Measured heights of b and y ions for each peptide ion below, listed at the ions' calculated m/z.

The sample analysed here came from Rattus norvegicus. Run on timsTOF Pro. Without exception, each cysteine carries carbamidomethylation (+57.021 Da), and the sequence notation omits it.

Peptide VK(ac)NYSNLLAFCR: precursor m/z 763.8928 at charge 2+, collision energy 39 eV
1427.710[0.37] <y11+>;
1257.604[0.07] <y10+>;
1143.562[0.42] <y9+>;
1045.568[0.25] <b9+>;
980.498[0.27] <y8+>;
893.466[0.36] <y7+>;
861.446[0.28] <b7+>;
779.423[0.44] <y6+>;
748.362[0.35] <b6+>;
666.339[0.57] <y5+>;
553.255[0.50] <y4+>;
547.287[0.61] <b4+>;
482.218[0.36] <y3+>;
384.224[1.00] <b3+>;
335.150[0.56] <y2+>;
270.181[0.58] <b2+>

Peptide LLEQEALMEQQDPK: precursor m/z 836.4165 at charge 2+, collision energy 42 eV
1445.658[0.24] <y12+>;
1428.667[0.26] <b12+>;
1316.615[0.13] <y11+>;
1188.557[0.42] <y10+>;
1059.514[0.48] <y9+>;
988.477[0.35] <y8+>;
928.481[0.54] <b8+>;
875.393[0.38] <y7+>;
797.440[0.42] <b7+>;
744.352[0.38] <y6+>;
684.356[0.27] <b6+>;
615.310[0.42] <y5+>;
613.319[1.00] <b5+>;
484.277[0.34] <b4+>;
359.193[0.39] <y3+>;
356.218[0.35] <b3+>;
244.166[0.43] <y2+>

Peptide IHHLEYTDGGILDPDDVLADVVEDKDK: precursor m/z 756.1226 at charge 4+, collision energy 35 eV
1123.517[0.17] <b10+>;
1018.505[0.45] <y9+>;
1009.474[1.00] <b8+>;
1002.489[0.42] <b18++>;
949.983[0.73] <y17++>;
947.468[0.42] <y8+>;
894.447[0.49] <b7+>;
893.441[0.55] <y16++>;
836.899[0.42] <y15++>;
779.386[0.47] <y14++>;
733.373[0.57] <y6+>;
634.304[0.10] <y5+>;
630.336[0.22] <b5+>;
618.804[0.62] <b11++>;
505.241[0.68] <b8++>

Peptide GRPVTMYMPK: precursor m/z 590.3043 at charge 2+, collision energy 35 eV
966.479[0.32] <y8+>;
936.443[0.51] <b8+>;
805.403[1.00] <b7+>;
770.358[0.24] <y6+>;
669.310[0.31] <y5+>;
642.339[0.46] <b6+>;
511.299[0.47] <b5+>;
410.251[0.32] <b4+>;
375.206[0.27] <y3+>;
244.166[0.53] <y2+>

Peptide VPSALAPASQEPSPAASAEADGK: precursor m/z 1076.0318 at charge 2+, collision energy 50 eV
1683.782[0.51] <y18+>;
1612.745[0.91] <y17+>;
1229.564[1.00] <y13+>;
1100.522[0.67] <y12+>;
1051.542[0.74] <b11+>;
922.499[0.77] <b10+>;
916.437[0.95] <y10+>;
794.441[0.83] <b9+>;
748.347[0.88] <y8+>;
539.319[0.58] <b6+>;
468.282[0.96] <b5+>

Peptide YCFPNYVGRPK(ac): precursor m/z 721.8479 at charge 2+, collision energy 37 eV
1157.520[0.11] <b9+>;
1119.595[0.17] <y9+>;
972.526[1.00] <y8+>;
875.473[0.21] <y7+>;
845.329[0.20] <b6+>;
761.430[0.41] <y6+>;
598.367[0.33] <y5+>;
499.299[0.29] <y4+>;
471.170[0.29] <b3+>;
442.277[0.12] <y3+>;
324.101[0.35] <b2+>;
286.176[0.22] <y2+>

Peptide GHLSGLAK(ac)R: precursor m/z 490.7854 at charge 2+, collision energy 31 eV
806.452[0.62] <b8+>;
786.483[1.00] <y7+>;
673.399[0.73] <y6+>;
636.346[0.20] <b7+>;
586.367[0.35] <y5+>;
565.309[0.30] <b6+>;
529.346[0.40] <y4+>;
416.262[0.21] <y3+>;
395.204[0.35] <b4+>;
345.224[0.45] <y2+>;
308.172[0.71] <b3+>;
195.088[0.62] <b2+>

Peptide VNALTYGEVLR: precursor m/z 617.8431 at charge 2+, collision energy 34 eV
1135.611[0.26] <y10+>;
1021.568[0.56] <y9+>;
950.531[0.82] <y8+>;
837.446[0.46] <y7+>;
736.399[0.74] <y6+>;
573.336[0.40] <y5+>;
499.287[0.53] <b5+>;
285.156[1.00] <b3+>

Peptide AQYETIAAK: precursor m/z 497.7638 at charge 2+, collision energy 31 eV
795.425[0.61] <y7+>;
632.361[0.37] <y6+>;
503.319[0.74] <y5+>;
402.271[0.91] <y4+>;
289.187[0.46] <y3+>;
218.150[1.00] <y2+>;
200.103[0.78] <b2+>